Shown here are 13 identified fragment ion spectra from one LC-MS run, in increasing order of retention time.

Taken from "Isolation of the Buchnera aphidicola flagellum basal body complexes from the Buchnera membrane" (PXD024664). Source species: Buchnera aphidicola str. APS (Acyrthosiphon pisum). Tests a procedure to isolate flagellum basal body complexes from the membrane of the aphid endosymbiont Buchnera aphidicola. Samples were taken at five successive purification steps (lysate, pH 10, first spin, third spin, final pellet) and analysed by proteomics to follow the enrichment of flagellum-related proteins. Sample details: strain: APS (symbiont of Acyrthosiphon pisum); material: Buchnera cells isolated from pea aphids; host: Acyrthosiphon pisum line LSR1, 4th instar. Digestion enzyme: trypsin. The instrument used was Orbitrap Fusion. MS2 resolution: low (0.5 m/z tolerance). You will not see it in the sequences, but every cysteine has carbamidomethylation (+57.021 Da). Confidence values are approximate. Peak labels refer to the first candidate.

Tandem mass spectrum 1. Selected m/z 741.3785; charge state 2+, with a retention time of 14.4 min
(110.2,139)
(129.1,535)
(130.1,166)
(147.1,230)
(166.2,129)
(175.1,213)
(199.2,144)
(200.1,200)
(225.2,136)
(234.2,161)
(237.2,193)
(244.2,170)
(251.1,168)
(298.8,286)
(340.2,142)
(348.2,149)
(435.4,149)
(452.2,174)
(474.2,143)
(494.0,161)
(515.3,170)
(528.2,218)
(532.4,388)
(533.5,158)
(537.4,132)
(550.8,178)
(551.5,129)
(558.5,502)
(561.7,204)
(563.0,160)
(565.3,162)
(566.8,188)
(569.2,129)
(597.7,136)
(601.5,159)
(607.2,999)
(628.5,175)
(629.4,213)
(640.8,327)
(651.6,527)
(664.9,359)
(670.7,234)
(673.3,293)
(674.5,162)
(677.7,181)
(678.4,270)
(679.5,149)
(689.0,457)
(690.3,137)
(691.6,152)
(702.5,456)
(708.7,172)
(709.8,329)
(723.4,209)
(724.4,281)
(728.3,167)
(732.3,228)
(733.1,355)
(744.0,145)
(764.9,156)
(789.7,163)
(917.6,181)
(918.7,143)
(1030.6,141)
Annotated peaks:
mz,ion
147.1,y1 +K
234.2,y2 +S
348.2,y3 +N
532.4,y5 +PS
340.2,y6^2+ +F
917.6,y8 +HT
1030.6,y9 +L
452.2,b4
565.3,b5 +L
702.5,b6 +H
129.1,y1-H2O
200.1,a2
537.4,a5
435.4,y4 or b4-NH3
110.2,immonium H
533.5,y5 iso1
Putative peptide: NISHLHTFPSNSK
ID confidence: 99%
Other possibilities: n/a
Backbone bonds with an ion: 8 of 12
Source protein: Flagellar biosynthetic protein FliP (fliP, P57184)
Residues whose order the peaks leave open: N1-H4, P9-S10

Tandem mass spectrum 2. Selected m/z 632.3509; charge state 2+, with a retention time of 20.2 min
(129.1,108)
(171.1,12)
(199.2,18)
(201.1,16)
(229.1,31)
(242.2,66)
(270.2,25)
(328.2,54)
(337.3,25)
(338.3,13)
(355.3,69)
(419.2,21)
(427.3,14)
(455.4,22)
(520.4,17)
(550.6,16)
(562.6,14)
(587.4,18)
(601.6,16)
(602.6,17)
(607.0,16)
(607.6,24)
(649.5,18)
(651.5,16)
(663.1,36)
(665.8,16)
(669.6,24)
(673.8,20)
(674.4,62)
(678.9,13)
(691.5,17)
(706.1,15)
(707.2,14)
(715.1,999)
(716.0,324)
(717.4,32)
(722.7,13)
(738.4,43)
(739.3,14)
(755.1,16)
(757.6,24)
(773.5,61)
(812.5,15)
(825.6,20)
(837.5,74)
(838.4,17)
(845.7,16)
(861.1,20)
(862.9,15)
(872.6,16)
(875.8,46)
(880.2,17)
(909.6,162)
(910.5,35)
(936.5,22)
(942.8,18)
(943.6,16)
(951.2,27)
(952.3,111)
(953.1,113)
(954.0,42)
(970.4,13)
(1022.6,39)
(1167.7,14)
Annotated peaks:
mz,ion
419.2,y4
909.6,y8
455.4,y8^2+
1022.6,y9 +I
242.2,b2 +LK
355.3,b3 +I
129.1,y1-H2O
337.3,b3-H2O
910.5,y8 iso1
Putative peptide: LKIPYETQSGK
ID confidence: 90%
Other possibilities: n/a
Backbone bonds with an ion: 3 of 10
Source protein: Chaperone protein DnaJ (dnaJ, O32465)
Residues whose order the peaks leave open: L1-K2, P4-T7, Q8-K11

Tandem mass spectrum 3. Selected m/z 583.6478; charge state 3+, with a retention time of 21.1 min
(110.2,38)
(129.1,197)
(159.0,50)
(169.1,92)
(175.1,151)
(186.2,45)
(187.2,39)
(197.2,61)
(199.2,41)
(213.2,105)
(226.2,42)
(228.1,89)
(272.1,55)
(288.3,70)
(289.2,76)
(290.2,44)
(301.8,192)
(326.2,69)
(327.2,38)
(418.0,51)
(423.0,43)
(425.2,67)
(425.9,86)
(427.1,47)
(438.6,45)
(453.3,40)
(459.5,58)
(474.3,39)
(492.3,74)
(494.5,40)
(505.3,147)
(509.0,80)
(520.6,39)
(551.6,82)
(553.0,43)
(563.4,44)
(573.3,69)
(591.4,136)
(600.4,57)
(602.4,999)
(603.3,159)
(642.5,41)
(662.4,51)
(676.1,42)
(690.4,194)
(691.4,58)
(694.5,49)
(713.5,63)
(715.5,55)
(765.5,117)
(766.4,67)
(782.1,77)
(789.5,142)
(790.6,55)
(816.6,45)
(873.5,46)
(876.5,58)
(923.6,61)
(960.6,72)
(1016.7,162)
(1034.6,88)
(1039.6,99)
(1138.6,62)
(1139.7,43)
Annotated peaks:
mz,ion
175.1,y1 +R
289.2,y2 +N
505.3,y4 +SE
602.4,y5 +P
301.8,y5^2+
715.5,y6 +L
873.5,y8 +GT
960.6,y9 +S
197.2,b2 +VP
492.3,b5 +AHS
591.4,b6 +V
690.4,b7 +V
789.5,b8 +V
876.5,b9 +S
1034.6,b11 +GT
272.1,y2-NH3
474.3,b5-H2O
1016.7,b11-H2O
509.0,b11-H2O^2+
169.1,a2
563.4,a6
662.4,a7
110.2,immonium H
603.3,y5 iso1
691.4,b7 iso1
790.6,b8 iso1
Putative peptide: VPAHSVVVSGTLPSENR
ID confidence: 99%
Other possibilities: n/a
Backbone bonds with an ion: 11 of 16
Source protein: 2,3,4,5-tetrahydropyridine-2,6-dicarboxylate N-succinyltransferase (dapD, P57323)
Residues whose order the peaks leave open: V1-P2, A3-S5, G10-T11, S14-E15

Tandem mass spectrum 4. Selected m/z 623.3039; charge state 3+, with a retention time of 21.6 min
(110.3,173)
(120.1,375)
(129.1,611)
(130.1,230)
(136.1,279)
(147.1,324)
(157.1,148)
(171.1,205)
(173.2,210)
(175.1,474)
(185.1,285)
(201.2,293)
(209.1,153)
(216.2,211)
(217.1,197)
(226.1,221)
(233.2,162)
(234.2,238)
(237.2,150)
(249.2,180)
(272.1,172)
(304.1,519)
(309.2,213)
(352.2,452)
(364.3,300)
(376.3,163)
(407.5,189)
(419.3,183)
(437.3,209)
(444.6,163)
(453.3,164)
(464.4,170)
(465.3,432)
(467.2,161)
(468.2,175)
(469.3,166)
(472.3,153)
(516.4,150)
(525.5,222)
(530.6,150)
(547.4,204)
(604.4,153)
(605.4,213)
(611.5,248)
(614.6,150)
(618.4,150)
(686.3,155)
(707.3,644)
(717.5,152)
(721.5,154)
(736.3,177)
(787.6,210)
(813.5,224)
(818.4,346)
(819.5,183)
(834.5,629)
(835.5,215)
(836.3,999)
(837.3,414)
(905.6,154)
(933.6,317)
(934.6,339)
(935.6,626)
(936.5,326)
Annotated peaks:
mz,ion
175.1,y1 +R
304.1,y2 +E
419.3,y3 +D
547.4,y4 +Q
707.3,y5 +C
836.3,y6 +E
935.6,y7 +V
468.2,y7^2+
352.2,b3 +ITH
465.3,b4 +I
233.2,b4^2+
834.5,b8
933.6,b9 +V
467.2,b9^2+
157.1,y1-H2O
437.3,a4
835.5,b8 iso1
837.3,y6 iso1
936.5,y7 iso1
Putative peptide: ITHIPTGNVVECQDER
ID confidence: 99%
Other possibilities: n/a
Backbone bonds with an ion: 10 of 15
Source protein: Peptide chain release factor 1 (prfA, P57268)
Residues whose order the peaks leave open: I1-H3, P5-N8

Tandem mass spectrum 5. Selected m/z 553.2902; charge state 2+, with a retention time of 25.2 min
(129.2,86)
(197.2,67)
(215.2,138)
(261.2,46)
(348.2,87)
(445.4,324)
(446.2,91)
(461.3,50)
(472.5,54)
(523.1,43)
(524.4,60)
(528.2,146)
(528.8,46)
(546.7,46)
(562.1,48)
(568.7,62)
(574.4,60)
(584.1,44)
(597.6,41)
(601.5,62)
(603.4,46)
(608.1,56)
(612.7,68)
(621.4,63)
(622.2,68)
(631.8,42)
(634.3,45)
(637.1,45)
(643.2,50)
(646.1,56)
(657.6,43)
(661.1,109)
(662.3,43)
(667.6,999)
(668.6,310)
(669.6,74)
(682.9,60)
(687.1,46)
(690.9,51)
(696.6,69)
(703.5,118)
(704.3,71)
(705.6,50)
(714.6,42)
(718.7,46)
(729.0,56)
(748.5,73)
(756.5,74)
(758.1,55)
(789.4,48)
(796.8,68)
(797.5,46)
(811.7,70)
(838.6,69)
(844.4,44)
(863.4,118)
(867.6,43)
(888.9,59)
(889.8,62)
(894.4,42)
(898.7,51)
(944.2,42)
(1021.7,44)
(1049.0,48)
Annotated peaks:
mz,ion
261.2,y2 +NK
348.2,y3 +S
461.3,y4 +L
574.4,y5 +I
661.1,y6 +S
748.5,y7 +S
863.4,y8 +D
445.4,b4
129.2,y1-H2O
215.2,a2
446.2,b4 iso1
662.3,y6 iso1
Putative peptide: EIDSSILSNK
ID confidence: 99%
Other possibilities: n/a
Backbone bonds with an ion: 7 of 9
Source protein: Polyribonucleotide nucleotidyltransferase (pnp, P57454)
Residues whose order the peaks leave open: E1-I2, N9-K10

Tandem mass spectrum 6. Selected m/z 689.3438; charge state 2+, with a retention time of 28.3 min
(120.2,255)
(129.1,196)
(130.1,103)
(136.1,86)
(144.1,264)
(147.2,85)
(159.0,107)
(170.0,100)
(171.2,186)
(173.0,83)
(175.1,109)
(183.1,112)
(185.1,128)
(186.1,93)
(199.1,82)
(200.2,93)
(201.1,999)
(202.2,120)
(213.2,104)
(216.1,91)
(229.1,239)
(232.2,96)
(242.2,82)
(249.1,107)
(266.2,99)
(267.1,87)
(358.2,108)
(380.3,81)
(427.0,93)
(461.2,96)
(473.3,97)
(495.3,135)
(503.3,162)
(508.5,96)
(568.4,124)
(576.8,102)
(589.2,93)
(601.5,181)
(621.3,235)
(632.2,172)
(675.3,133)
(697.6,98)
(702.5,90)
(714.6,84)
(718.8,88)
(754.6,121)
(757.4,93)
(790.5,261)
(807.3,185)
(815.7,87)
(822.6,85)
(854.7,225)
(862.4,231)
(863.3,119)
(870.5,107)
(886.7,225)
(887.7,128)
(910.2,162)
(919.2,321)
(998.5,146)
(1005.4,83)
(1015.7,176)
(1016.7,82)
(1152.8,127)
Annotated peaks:
mz,ion
147.2,y1 +K
495.3,y4 +SNF
757.4,y6 +DF
870.5,y7 +I
998.5,y8 +Q
568.4,y9^2+ +H
380.3,b3 +IEH
508.5,b4 +Q
621.3,b5 +I
129.1,y1-H2O
120.2,immonium F
Putative peptide: IEHQIDFSNFK
ID confidence: 90%
Other possibilities: n/a
Backbone bonds with an ion: 6 of 10
Source protein: Methionine--tRNA ligase (metG, P57210)
Residues whose order the peaks leave open: I1-E2, D6-F7, S8-F10

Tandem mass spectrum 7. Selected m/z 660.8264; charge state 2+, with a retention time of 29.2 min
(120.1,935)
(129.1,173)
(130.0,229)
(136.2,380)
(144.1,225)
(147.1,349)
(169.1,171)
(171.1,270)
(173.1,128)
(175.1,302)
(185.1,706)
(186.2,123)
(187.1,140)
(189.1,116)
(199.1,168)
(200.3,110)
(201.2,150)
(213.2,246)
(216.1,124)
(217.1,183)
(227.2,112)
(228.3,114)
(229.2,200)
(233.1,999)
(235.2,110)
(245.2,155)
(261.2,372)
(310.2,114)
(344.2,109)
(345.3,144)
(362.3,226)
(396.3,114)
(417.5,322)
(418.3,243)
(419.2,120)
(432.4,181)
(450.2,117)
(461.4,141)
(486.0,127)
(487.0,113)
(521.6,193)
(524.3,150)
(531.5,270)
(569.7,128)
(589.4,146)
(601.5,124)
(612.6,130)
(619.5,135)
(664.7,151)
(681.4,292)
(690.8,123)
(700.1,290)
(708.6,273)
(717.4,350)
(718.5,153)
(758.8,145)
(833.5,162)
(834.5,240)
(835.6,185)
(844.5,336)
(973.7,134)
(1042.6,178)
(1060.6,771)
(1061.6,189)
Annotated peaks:
mz,ion
147.1,y1 +K
362.3,y3 +NT
461.4,y4 +V
681.4,y6 +GY
844.5,y7 +Y
1060.6,y9 +SE
261.2,b2 +FL
129.1,y1-H2O
1042.6,y9-H2O
233.1,a2
136.2,immonium Y
1061.6,y9 iso1
Putative peptide: FLSEYGYVNTK
ID confidence: 99%
Other possibilities: n/a
Backbone bonds with an ion: 6 of 10
Source protein: Outer membrane protein assembly factor BamA (bamA, P57331)
Residues whose order the peaks leave open: F1-L2, S3-E4, G6-Y7, N9-T10

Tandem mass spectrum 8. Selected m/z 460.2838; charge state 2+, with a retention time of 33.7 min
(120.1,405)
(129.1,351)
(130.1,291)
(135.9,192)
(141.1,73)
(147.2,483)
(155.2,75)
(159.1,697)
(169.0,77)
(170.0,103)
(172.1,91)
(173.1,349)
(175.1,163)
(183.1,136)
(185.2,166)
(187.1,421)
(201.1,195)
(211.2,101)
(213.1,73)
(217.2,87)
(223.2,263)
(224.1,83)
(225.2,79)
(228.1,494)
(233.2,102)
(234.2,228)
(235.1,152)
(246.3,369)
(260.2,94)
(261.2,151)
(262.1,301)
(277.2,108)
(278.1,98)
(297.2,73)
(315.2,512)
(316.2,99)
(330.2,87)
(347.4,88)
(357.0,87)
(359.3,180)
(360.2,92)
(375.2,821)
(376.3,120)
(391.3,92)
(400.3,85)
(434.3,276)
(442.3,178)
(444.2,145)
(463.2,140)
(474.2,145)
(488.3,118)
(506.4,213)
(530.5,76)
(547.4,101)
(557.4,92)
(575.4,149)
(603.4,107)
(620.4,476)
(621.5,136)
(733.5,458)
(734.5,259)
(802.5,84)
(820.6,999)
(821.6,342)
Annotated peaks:
mz,ion
147.2,y1 +K
246.3,y2 +V
359.3,y3 +I
506.4,y4 +F
620.4,y5 +N
733.5,y6 +I
820.6,y7 +S
187.1,b2 +VS
129.1,y1-H2O
603.4,y5-NH3
802.5,y7-H2O
159.1,a2
120.1,immonium F
621.5,y5 iso1
734.5,y6 iso1
821.6,y7 iso1
Putative peptide: VSINFIVK
ID confidence: 99%
Other possibilities: n/a
Backbone bonds with an ion: 7 of 7
Source protein: Large ribosomal subunit protein bL9 (rplI, P57625)
Residues whose order the peaks leave open: none

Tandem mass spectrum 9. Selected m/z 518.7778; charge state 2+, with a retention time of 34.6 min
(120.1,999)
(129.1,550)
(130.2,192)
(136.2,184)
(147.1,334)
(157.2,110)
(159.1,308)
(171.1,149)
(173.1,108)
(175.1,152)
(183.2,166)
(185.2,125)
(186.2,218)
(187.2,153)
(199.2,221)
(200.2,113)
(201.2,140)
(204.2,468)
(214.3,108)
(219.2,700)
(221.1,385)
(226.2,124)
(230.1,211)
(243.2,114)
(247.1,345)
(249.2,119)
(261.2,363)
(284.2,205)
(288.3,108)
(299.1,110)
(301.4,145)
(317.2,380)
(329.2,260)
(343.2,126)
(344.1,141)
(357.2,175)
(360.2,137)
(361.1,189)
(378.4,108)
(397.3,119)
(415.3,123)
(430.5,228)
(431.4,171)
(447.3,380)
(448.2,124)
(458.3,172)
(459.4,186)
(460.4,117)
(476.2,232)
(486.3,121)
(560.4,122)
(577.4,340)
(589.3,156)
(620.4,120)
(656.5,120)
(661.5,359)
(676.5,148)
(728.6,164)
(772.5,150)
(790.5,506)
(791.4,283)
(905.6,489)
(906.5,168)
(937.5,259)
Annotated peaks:
mz,ion
147.1,y1 +K
261.2,y2 +N
447.3,y3 +W
560.4,y4 +L
661.5,y5 +T
790.5,y6 +E
937.5,y7 +F
247.1,b2 +VF
129.1,y1-H2O
243.2,y2-H2O
459.4,b4-H2O
219.2,a2
120.1,immonium F
159.1,immonium W
448.2,y3 iso1
791.4,y6 iso1
Putative peptide: VFETLWNK
ID confidence: 99%
Other possibilities: n/a
Backbone bonds with an ion: 7 of 7
Source protein: Histidinol-phosphate aminotransferase (hisC, P57202)
Residues whose order the peaks leave open: none

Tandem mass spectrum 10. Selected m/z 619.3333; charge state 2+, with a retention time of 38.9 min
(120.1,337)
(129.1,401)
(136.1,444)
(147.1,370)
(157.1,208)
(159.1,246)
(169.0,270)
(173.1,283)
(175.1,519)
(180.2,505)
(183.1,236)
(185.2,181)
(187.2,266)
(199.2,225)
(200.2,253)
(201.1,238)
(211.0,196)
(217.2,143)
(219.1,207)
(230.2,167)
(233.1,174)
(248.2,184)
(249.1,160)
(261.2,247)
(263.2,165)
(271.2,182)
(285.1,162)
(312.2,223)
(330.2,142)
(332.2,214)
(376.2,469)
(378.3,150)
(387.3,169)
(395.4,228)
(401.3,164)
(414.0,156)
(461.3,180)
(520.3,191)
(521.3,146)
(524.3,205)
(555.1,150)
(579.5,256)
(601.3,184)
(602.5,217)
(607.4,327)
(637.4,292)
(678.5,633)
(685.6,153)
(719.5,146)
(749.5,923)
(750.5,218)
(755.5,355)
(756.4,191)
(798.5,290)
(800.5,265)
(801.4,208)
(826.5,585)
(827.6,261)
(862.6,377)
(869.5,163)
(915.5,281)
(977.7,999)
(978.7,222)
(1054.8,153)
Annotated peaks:
mz,ion
175.1,y1 +R
607.4,y5
678.5,y6 +A
749.5,y7 +A
862.6,y8 +L
977.7,y9 +D
261.2,b2 +IM[Oxidation]
376.2,b3 +D
157.1,y1-H2O
233.1,a2
461.3,a4
120.1,immonium F
750.5,y7 iso1
978.7,y9 iso1
Putative peptide: IM[Oxidation]DLAAFTLAR
ID confidence: 99%
Other possibilities: n/a
Backbone bonds with an ion: 6 of 10
Source protein: Uridylate kinase (pyrH, P57327)
Residues whose order the peaks leave open: I1-M2, F7-A10

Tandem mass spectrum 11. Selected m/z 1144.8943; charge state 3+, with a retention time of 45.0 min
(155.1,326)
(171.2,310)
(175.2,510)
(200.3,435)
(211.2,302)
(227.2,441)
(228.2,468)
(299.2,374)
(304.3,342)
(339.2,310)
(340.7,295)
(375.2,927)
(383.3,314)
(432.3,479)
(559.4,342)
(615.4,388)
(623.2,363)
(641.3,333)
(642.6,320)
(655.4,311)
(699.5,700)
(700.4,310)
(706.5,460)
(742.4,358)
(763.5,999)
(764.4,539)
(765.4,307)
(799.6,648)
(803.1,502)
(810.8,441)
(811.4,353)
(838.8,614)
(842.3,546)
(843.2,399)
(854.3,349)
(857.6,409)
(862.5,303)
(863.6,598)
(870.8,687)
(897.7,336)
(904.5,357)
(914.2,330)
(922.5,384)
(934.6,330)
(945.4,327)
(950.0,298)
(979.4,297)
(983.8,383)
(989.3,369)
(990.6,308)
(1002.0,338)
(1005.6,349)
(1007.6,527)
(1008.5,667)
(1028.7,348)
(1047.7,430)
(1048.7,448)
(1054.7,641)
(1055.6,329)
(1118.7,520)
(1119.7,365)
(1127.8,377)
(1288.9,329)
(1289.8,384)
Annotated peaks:
mz,ion
175.2,y1 +R
304.3,y2 +E
375.2,y3 +A
559.4,y5 +AI
706.5,y6 +M[Oxidation]
763.5,y7 +G
862.5,y8 +V
1047.7,y10 +NA
1118.7,y11 +A
1288.9,y13 +GL
1007.6,b10
171.2,a2
228.2,a3
979.4,a10
764.4,y7 iso1
1119.7,y11 iso1
Putative peptide: TPGHPETGETPGVETTTGPLGQGLANAVGM[Oxidation]AIAER
ID confidence: 90%
Other possibilities: n/a
Backbone bonds with an ion: 11 of 34
Source protein: Transketolase (tkt, P57195)
Residues whose order the peaks leave open: T1-T10, P11-Q22, G23-L24, N26-A27, A31-I32

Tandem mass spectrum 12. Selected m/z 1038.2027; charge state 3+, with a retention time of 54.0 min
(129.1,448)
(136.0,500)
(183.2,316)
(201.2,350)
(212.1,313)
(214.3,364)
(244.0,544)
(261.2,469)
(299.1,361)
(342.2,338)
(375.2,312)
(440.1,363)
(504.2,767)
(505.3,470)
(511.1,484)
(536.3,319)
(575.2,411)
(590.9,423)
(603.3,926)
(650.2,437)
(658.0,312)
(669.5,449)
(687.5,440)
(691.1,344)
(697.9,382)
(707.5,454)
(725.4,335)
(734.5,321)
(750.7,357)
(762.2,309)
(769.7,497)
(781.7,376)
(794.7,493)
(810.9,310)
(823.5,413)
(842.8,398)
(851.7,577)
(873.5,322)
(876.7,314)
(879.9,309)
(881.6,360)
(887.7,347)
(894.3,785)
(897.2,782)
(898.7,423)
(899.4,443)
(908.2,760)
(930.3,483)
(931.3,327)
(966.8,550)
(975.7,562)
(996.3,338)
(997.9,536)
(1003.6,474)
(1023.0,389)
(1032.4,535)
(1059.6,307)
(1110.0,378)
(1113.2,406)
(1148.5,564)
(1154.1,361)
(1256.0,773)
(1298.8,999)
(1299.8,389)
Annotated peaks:
mz,ion
687.5,y6
887.7,y8 +SI
1298.8,y12
975.7,y18^2+
1256.0,y24^2+
375.2,b3 +YPN
504.2,b4 +E
603.3,b5 +V
707.5,b13^2+
794.7,b15^2+ +SS
851.7,b16^2+ +N
908.2,b17^2+ +I
261.2,y2 or b2
1032.4,precursor-H2O^3+
1299.8,y12 iso1
Putative peptide: YPNEVGPGAYDIHSSNIPSVQSIISLLNK
ID confidence: 90%
Other possibilities: n/a
Backbone bonds with an ion: 10 of 28
Source protein: 5-methyltetrahydropteroyltriglutamate--homocysteine methyltransferase (metE, P57142)
Residues whose order the peaks leave open: Y1-N3, G6-D11, I12-H13, P18-Q21, S22-I23, I24-K29

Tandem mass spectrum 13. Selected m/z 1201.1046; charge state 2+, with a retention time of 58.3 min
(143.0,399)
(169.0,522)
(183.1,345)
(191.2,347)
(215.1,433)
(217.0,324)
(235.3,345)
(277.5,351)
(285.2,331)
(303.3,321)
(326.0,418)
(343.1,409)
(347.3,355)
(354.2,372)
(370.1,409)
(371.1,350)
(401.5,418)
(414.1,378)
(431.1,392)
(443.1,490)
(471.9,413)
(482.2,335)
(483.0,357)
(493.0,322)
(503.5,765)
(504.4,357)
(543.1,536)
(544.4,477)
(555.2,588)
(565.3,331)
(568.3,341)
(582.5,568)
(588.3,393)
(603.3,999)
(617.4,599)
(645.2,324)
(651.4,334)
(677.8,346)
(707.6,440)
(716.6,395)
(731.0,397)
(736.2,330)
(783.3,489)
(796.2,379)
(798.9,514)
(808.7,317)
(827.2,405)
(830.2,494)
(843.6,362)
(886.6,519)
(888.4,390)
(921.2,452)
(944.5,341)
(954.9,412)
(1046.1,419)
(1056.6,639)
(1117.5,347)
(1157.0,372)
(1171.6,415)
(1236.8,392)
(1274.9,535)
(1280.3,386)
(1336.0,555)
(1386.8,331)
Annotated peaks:
mz,ion
401.5,y3 +LIR
603.3,y5 +SD
716.6,y6 +L
886.6,y8 +GL
1056.6,y10 +GI
1171.6,y11 +D
1386.8,y13 +NT
343.1,b3 +IDN
503.5,b4 +C
617.4,b5 +N
843.6,b7 +IL
Putative peptide: IDNCNILGDNTDGIGLLSDLIR
ID confidence: 99%
Other possibilities: n/a
Backbone bonds with an ion: 11 of 21
Source protein: Shikimate dehydrogenase (NADP(+)) (aroE, Q44607)
Residues whose order the peaks leave open: I1-N3, G8-D9, N10-T11, G13-I14, G15-L16, S18-D19, L20-R22